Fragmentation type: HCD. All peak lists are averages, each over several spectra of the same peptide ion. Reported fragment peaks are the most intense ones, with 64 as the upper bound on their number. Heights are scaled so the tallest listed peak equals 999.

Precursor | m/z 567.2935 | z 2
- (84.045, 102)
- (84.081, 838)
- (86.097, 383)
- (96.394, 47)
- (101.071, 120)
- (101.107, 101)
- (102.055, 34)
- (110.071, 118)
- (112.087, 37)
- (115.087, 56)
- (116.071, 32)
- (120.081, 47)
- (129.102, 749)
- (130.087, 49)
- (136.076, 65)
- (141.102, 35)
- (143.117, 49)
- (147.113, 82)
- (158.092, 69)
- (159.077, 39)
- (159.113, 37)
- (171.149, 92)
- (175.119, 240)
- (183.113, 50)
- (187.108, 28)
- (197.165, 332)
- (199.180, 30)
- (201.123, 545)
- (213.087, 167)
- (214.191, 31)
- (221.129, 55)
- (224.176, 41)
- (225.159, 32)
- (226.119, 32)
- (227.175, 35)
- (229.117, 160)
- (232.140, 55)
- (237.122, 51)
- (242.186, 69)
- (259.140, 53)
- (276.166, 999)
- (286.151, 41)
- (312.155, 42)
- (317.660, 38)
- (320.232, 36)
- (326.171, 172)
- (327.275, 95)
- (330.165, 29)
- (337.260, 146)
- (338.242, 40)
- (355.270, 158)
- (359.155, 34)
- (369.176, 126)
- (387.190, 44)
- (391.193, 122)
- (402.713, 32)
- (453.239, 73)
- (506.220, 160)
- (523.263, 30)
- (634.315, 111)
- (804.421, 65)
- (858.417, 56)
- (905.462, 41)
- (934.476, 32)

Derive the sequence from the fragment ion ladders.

With a charge of 2+, the precursor at m/z 567.2935 amounts to 1132.572 Da as a neutral molecule.

Reading from the C-terminal end, the y series starts at water plus a proton (19.018):
y1 175.119: +156.101 = R
y2 276.166: +101.047 = T
y3 391.193: +115.027 = D
y4 506.220: +115.027 = perhaps D
y5 634.315: +128.095 = K
y7 804.421: +170.106 = possibly A + V, or G + L/I
y8 905.462: +101.041 = T
MH+ minus the last y ion: 228.12 = possibly D + L/I, or E + V

b series, N-terminal residue first, counted from a proton (1.007):
b2 229.117: +228.110 = possibly D + L/I, or E + V, or M + P
b3 330.165: +101.048 = T
b4 387.190: +57.025 = G
b ion 858.417: +471.227 = an unread stretch
What is left from the last b ion to MH+ less water: 257.15 = possibly E + K, or R + T

Between the cleavages of b 387.190 and y 634.315, by the precursor mass: 113.08 = L/I

Sequence with mass gaps: <gap 228.110>TGLK<gap 115.027>DTR. Leu and Ile weigh the same, so both are written L.

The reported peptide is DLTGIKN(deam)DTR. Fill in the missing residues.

228.110 = DL (calculated 228.111)
115.027 = N(deam) (calculated 115.027)
Calculated mass 1132.572 Da; observed 1132.572 Da.

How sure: 99%
Assigned peaks:
- imm K-17, 84.081
- imm L/I, 86.097
- imm K, 101.107
- imm R-17, 112.087
- y1-17, 158.092
- TG internal, 159.077
- y1, 175.119
- a2, 201.123
- IK-28 internal, 214.191
- b2, 229.117
- IK internal, 242.186
- y2-17, 259.140
- y2, 276.166
- b3-18, 312.155
- y5(2+), 317.660
- b3, 330.165
- KN(deam)D internal, 359.155
- b4-18, 369.176
- b4, 387.190
- y3, 391.193
- y7(2+), 402.713
- y8(2+), 453.239
- y4, 506.220
- y5, 634.315
- y7, 804.421
- b8, 858.417
- y8, 905.462